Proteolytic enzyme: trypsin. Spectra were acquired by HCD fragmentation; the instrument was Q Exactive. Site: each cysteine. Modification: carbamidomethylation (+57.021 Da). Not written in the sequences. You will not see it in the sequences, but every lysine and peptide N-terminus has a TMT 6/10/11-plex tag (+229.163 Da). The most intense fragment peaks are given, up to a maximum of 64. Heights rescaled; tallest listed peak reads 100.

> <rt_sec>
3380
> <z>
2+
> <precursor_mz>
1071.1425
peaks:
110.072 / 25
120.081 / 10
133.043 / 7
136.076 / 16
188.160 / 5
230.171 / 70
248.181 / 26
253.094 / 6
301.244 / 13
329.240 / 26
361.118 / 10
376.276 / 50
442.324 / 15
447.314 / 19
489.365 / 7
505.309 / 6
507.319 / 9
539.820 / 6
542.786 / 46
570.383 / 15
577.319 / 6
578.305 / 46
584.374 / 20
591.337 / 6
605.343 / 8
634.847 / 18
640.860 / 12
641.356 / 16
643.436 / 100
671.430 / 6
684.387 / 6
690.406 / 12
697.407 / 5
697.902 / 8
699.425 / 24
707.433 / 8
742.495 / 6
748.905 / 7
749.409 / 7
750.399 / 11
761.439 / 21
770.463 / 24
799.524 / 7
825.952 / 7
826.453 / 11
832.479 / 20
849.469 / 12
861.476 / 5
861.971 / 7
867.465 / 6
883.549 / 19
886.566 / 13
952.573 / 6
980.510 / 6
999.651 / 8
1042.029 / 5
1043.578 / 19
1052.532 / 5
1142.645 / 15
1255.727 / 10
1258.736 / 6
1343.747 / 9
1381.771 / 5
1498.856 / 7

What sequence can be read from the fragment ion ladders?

Precursor neutral mass is 2140.270 Da (m/z 1071.1425, charge state 2+).

y-ion ladder, read starting at the C-terminus, from H2O plus a proton (19.018):
y1 376.276: +357.258 = K(+229.16)
y2 489.365: +113.089 = L/I
y4 643.436: +154.071 = a gap, perhaps G + P
y? 799.524: +156.088 = a gap, perhaps R, or G + V
y? 886.566: +87.042 = S
y? 999.651: +113.085 = L/I
y? 1258.736: +259.085 = a gap, perhaps C(+57.02) + V, or M + Q
From the last y ion to the intact peptide (MH+): 882.54 = an unresolved gap

b-ion series, N-terminus onward, starting at 1.007 (a proton):
b1 329.240: +328.233 = V with the terminal +229.16
b2 442.324: +113.084 = L/I
b3 570.383: +128.059 = Q
b4 699.425: +129.042 = E
b5 770.463: +71.038 = A
b6 883.549: +113.086 = L/I
b7 1043.578: +160.029 = C(+57.02)
b8 1142.645: +99.067 = V
b9 1255.727: +113.082 = L/I
b? 1498.856: +243.129 = a gap, perhaps R + S

So far the sequence reads VLQEALCVLS[156.088][154.071]LK, with masses in place of the unread parts. I and L are not distinguished.

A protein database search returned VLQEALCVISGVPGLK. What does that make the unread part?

GV accounts for the 156.088 gap (calc. 156.090).
PG accounts for the 154.071 gap (calc. 154.074).
The whole peptide comes to 2140.270 Da, against 2140.270 measured.

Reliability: near certain, 99%
Matched peaks:
643.436 y4
230.171 intact tag
376.276 y1
329.240 b1
699.425 b4
770.463 b5
1043.578 b7
883.549 b6
442.324 b2
570.383 b3
1142.645 b8
886.566 y7
301.244 a1
1255.727 b9
999.651 y8
133.043 imm C(cam)
1498.856 b12
799.524 y6
489.365 y2
671.430 a4
1258.736 y10
1381.771 b11-H2O